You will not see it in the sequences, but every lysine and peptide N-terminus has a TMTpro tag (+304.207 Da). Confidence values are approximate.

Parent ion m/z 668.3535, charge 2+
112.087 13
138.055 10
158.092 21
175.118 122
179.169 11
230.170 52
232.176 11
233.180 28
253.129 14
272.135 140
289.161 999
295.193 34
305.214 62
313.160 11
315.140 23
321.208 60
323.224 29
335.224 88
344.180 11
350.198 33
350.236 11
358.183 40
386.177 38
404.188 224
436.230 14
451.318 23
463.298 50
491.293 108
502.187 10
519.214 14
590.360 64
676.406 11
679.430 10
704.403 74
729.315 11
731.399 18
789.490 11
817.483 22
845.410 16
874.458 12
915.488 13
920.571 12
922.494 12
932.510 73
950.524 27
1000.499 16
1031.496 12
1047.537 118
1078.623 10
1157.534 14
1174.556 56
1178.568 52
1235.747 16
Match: WVNLDN[Deamidated]NR (prob. 99%)
Error: +1.6 ppm; Backbone bonds with an ion: 7 of 7; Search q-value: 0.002; Protein: Prolargin (Prelp, Q9JK53); Protein's organism: Mus musculus; Precursor neutral mass: 1334.692 Da
Peak identities:
175.118  y1
289.161  y2
404.188  y3
519.214  y4
845.410  y7
491.293  b1
590.360  b2
704.403  b3
817.483  b4
932.510  b5
1047.537  b6
158.092  y1-NH3
272.135  y2-NH3
386.177  y3-H2O
502.187  y4-NH3
729.315  y6-NH3
915.488  b5-NH3
463.298  a1
676.406  a3
789.490  a4
112.087  immonium R-NH3
305.214  cleaved tag

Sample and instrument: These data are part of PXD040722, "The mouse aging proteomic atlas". The sample is from Mus musculus. Sample conditions: strain: C57BL/6J; genotype: wild type; mixed in run: ages 6, 15, 24 and 30 months. enzyme=trypsin. Mass spectrometer used: Orbitrap Fusion Lumos.